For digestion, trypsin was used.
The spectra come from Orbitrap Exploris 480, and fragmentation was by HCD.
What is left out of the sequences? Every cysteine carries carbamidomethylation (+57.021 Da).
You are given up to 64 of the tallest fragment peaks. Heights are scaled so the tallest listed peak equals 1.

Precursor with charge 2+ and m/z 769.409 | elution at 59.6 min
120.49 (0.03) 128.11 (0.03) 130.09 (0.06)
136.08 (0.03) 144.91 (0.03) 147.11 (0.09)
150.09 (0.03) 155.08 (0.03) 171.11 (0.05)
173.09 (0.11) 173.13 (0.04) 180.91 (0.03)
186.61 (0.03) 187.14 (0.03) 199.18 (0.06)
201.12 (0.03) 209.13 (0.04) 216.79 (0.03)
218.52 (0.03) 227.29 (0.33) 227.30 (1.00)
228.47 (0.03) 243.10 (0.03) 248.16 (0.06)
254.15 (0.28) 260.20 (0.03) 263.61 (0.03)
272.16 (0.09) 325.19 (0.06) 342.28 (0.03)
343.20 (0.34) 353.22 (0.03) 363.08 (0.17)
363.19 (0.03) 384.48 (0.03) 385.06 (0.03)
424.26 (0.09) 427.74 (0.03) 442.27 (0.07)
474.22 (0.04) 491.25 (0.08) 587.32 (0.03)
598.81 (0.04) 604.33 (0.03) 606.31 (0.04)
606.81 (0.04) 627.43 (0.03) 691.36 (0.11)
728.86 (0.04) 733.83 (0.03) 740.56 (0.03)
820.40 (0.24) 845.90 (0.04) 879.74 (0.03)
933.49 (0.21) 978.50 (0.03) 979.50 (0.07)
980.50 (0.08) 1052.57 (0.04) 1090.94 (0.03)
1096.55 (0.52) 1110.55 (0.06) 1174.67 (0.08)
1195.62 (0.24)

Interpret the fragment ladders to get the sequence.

Converting the precursor at m/z 769.409 (2+) to neutral mass gives 1536.803 Da.

y series, read from the C-terminus, starting from water plus a proton (19.018):
y1 147.11: +128.09 = K
y2 248.16: +101.05 = T
y3 363.19: +115.03 = D
y4 491.25: +128.06 = Q
y5 604.33: +113.08 = L/I
y6 691.36: +87.03 = S
y7 820.40: +129.04 = E
y8 933.49: +113.09 = L/I
y9 1096.55: +163.06 = Y
y10 1195.62: +99.07 = V
Spacing between the final y ion and MH+: 342.19 = a gap (could be R + W, in either order)

b series, read from the N-terminus, starting from a proton (1.007):
b2 173.09: +172.08 = a gap (could be A + T, in either order)
b3 272.16: +99.07 = V
b4 343.20: +71.04 = A
b5 442.27: +99.07 = V

These singly charged ions give only part of the sequence: <gap 172.08>VAVYLESLQDTK. Any L could be I.

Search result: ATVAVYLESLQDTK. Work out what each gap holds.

The gap of 172.08 is AT, calculated 172.085.
Total: 1536.804 Da calculated, 1536.803 Da from the precursor.

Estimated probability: 99%
Interpreted peaks:
y1-NH3: 130.09
immonium Y: 136.08
y1: 147.11
b2-H2O: 155.08
VA internal: 171.11
b2: 173.09
TV-CO internal: 173.13
TV internal: 201.12
y2: 248.16
b3-H2O: 254.15
b3: 272.16
b4-H2O: 325.19
b4: 343.20
y3: 363.19
b5-H2O: 424.26
b5: 442.27
y4-NH3: 474.22
y4: 491.25
b6-H2O: 587.32
y5: 604.33
y6: 691.36
y7: 820.40
y8: 933.49
y9: 1096.55
y10: 1195.62